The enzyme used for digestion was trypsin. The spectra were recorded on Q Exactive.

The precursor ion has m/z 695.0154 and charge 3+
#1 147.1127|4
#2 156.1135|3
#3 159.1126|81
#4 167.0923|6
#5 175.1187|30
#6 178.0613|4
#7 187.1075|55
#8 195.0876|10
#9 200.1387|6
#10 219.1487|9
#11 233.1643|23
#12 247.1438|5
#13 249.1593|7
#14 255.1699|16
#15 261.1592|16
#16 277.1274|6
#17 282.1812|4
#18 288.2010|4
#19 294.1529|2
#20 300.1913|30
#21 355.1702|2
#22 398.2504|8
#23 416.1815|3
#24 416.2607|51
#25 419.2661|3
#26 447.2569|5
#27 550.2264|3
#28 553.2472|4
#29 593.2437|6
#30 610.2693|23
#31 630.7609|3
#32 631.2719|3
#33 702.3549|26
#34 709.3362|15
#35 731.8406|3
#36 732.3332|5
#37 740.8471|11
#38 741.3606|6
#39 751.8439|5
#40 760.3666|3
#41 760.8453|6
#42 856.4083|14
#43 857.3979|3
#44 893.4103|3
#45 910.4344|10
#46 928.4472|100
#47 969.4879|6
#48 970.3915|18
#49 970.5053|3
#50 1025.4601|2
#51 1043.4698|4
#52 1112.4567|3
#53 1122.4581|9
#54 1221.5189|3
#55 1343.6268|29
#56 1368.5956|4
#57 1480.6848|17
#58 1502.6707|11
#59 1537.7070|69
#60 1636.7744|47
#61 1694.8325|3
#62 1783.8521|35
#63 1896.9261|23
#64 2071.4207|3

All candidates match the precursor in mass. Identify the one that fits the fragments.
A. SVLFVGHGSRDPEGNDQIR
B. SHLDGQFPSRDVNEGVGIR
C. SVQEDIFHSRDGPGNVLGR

A - SVLFVGHGSRDPEGNDQIR. For the b and y ions, the match counts are 16 for A, 2 for B and 4 for C.

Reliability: confident
Identified fragments: {"a2": 159.1126, "internal GH-CO": 167.0923, "y1": 175.1187, "b2": 187.1075, "internal GH": 195.0876, "internal FV-CO": 219.1487, "internal LF-CO": 233.1643, "internal FV": 247.1438, "internal LF": 261.1592, "b3-H2O": 282.1812, "y2": 288.2010, "internal VGH": 294.1529, "b3": 300.1913, "y3-H2O": 398.2504, "y3": 416.2607, "a4": 419.2661, "b4": 447.2569, "y6": 702.3549, "y13-H2O++": 731.8406, "y13-NH3++": 732.3332, "y13++": 740.8471, "y14-NH3++": 760.8453, "y8-H2O": 910.4344, "y8": 928.4472, "y9-H2O": 1025.4601, "y9": 1043.4698, "y12": 1343.6268, "y13": 1480.6848, "y14": 1537.7070, "y15": 1636.7744, "y16": 1783.8521, "y17": 1896.9261}